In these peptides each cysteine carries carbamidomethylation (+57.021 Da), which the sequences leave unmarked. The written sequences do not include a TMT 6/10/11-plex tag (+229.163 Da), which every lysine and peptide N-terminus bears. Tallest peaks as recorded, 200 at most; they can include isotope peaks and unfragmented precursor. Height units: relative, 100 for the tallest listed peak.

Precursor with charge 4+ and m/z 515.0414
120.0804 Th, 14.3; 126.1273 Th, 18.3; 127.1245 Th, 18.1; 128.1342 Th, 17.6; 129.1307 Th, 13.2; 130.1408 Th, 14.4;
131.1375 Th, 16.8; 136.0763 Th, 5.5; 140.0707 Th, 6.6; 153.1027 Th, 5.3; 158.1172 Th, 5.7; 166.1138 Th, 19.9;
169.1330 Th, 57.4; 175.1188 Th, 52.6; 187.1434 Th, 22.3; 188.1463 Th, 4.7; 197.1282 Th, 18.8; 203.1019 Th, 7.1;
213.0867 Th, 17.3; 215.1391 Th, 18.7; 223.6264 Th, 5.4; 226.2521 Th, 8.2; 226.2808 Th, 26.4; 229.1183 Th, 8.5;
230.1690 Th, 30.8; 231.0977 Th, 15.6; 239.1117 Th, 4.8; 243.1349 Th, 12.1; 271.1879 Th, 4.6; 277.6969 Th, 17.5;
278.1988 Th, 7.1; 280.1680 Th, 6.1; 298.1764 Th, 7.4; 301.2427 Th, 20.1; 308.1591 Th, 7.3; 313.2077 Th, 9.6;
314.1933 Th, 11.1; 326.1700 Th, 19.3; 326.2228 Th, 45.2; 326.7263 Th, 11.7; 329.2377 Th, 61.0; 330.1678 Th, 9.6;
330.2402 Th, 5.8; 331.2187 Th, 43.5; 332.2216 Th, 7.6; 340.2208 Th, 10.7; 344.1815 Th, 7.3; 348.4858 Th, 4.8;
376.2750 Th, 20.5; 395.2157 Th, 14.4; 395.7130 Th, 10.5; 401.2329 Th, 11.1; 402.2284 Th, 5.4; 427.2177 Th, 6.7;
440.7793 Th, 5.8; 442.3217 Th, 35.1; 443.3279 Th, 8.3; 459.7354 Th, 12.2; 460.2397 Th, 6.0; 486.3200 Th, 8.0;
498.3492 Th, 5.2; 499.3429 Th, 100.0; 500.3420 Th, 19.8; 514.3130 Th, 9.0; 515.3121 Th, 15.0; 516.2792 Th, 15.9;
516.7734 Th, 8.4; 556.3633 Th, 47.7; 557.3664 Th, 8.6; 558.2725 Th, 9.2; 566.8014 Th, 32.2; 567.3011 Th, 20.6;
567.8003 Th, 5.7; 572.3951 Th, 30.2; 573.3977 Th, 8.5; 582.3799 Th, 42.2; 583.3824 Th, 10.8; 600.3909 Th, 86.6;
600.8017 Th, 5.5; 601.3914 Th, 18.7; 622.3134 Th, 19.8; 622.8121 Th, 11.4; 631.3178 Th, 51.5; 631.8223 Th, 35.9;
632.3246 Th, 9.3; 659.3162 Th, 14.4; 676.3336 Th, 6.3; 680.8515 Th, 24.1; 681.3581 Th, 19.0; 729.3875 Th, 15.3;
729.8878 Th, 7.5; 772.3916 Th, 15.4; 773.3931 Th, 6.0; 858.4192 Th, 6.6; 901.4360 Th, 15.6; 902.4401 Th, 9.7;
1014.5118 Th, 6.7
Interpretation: VLGTPVETIELTEDRR, 0.99
Chemical formula: C86[13C]4H154N23[15N]O30 | Calculated monoisotopic mass: 2056.1367 Da | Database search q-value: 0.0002 | Source protein: Multifunctional protein CAD (CAD, P27708) | Residues: 501-516 | Species: Homo sapiens | Residues whose order the peaks leave open: T8-I9, T12-E13
Fragment matches: reporter ion (126.1273) | reporter ion (127.1245) | reporter ion (128.1342) | reporter ion (129.1307) | reporter ion (130.1408) | reporter ion (131.1375) | y2²⁺ (166.1138) | internal PV-CO (169.1330) | y1 (175.1188) | internal TI-CO (187.1434) | internal TI-CO M+1 (188.1463) | internal PV (197.1282) | internal ET-CO (203.1019) | internal ET-H2O (213.0867) | internal TI (215.1391) | y3²⁺ (223.6264) | internal VE (229.1183) | whole tag (230.1690) | internal ET (231.0977) | internal IE (243.1349) | internal TPV (298.1764) | a1 (301.2427) | internal PVE-H2O (308.1591) | y2-H2O (313.2077) | y2-NH3 (314.1933) | internal PVE (326.1700) | b1 (329.2377) | internal VET (330.1678) | b1 M+1 (330.2402) | y2 (331.2187) | y2 M+1 (332.2216) | internal ETI (344.1815) | y6²⁺ (395.2157) | internal TPVE (427.2177) | b2 (442.3217) | b2 M+1 (443.3279) | y7²⁺ (459.7354) | y7²⁺ M+1 (460.2397) | b3 (499.3429) | b3 M+1 (500.3420) | y9²⁺ (566.8014) | y9²⁺ M+1 (567.3011) | y9²⁺ M+2 (567.8003) | a4 (572.3951) | a4 M+1 (573.3977) | b4-H2O (582.3799) | b4-H2O M+1 (583.3824) | b4 (600.3909) | b4 M+1 (601.3914) | y10-H2O²⁺ (622.3134) | y10-H2O²⁺ M+1 (622.8121) | y10²⁺ (631.3178) | y10²⁺ M+1 (631.8223) | y10²⁺ M+2 (632.3246) | y5-NH3 (659.3162) | y5 (676.3336) | y11²⁺ (680.8515) | y11²⁺ M+1 (681.3581) | y12²⁺ (729.3875) | y12²⁺ M+1 (729.8878) | y6-NH3 (772.3916) | y6-NH3 M+1 (773.3931) | y7-NH3 (901.4360) | y7-NH3 M+1 (902.4401) | y8-NH3 (1014.5118)

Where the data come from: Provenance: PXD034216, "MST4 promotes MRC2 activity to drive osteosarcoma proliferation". The sample originates from Homo sapiens. The protein sample was treated with trypsin for digestion. Instrument: Orbitrap Fusion (fragmentation by HCD).